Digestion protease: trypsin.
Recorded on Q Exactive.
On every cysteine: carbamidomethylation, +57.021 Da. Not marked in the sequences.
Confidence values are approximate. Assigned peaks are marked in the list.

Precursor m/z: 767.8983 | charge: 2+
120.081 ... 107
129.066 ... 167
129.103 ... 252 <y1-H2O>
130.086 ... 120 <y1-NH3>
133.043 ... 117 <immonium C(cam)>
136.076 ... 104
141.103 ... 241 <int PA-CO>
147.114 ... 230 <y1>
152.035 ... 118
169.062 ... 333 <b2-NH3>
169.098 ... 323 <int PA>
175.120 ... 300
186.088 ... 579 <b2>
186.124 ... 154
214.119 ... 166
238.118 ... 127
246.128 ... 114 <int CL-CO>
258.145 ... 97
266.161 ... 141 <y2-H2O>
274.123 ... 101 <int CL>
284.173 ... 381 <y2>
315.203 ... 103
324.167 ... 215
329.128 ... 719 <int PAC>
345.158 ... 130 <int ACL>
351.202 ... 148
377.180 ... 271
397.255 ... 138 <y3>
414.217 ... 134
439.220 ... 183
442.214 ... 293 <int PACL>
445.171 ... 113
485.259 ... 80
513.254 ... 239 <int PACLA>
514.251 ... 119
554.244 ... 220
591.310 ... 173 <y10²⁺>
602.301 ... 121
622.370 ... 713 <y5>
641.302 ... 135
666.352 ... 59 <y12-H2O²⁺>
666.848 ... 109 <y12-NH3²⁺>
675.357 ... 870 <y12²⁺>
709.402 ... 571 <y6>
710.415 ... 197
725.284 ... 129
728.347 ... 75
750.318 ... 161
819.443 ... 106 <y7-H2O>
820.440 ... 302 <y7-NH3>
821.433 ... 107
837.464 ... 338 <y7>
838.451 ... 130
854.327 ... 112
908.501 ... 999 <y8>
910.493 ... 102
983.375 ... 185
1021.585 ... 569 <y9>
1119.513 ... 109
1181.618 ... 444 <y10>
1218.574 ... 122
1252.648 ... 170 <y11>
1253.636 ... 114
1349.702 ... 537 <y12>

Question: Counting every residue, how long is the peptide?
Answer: Its length is 14 residues.

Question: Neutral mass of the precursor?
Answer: 1533.782 Da; that is (m/z − 1.00728) times 2.

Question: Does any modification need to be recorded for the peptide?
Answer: No.

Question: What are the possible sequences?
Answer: GQPACLAQSPQLHK - 99%

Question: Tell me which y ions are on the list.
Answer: y1, y2, y3, y5, y6, y7, y8, y9, y10, y11 and y12.

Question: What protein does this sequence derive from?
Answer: Aspartate--tRNA ligase 1, cytoplasmic (At4g26870, Q8H104), residues 272 to 285; it is shared, with other genes numbering 4.

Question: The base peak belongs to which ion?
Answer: It is y8 at m/z 908.501: the last 8 residues (AQSPQLHK), charge 1+.

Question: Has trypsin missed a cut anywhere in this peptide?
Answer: Zero.